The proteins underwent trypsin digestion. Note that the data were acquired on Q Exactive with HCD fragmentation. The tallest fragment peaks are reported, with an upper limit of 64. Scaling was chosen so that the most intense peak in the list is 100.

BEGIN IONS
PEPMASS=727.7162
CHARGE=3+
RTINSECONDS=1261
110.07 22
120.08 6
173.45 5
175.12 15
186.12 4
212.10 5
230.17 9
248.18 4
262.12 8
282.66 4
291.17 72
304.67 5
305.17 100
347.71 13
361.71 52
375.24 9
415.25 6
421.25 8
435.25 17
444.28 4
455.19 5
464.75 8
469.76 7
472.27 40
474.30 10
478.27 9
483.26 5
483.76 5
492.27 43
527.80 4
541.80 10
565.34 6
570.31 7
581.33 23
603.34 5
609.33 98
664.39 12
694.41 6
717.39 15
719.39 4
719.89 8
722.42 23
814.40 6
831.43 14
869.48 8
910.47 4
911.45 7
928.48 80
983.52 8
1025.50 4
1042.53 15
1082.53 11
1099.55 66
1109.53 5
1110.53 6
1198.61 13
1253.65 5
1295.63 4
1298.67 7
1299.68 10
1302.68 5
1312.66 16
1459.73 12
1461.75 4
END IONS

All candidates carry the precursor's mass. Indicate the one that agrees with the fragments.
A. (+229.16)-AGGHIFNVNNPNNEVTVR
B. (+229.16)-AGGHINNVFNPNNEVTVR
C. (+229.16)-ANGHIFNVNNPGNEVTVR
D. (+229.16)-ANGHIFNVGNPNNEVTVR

D
Count the b and y ions that match: 12 for A, 12 for B, 20 for C and 26 for D.

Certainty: 99%
Fragment ions: imm. H = 110.07 | imm. F = 120.08 | y1 = 175.12 | internal NP = 212.10 | cleaved tag = 230.17 | internal FN = 262.12 | b4(2+) = 305.17 | b5(2+) = 361.71 | y3 = 375.24 | b2 = 415.25 | b6(2+) = 435.25 | a3 = 444.28 | internal PNNE = 455.19 | y8(2+) = 464.75 | b3 = 472.27 | y4 = 474.30 | b7-H2O(2+) = 483.26 | b7-H2O(2+) iso1 = 483.76 | b7(2+) = 492.27 | b8(2+) = 541.80 | b9(2+) = 570.31 | a4 = 581.33 | y5 = 603.34 | b4 = 609.33 | y6 = 717.39 | b5 = 722.42 | y7-NH3 = 814.40 | y7 = 831.43 | b6 = 869.48 | y8-H2O = 910.47 | y8-NH3 = 911.45 | y8 = 928.48 | b7 = 983.52 | y9-NH3 = 1025.50 | y9 = 1042.53 | y10 = 1099.55 | y11 = 1198.61 | b10 = 1253.65 | y12-NH3 = 1295.63 | y12 = 1312.66 | y13 = 1459.73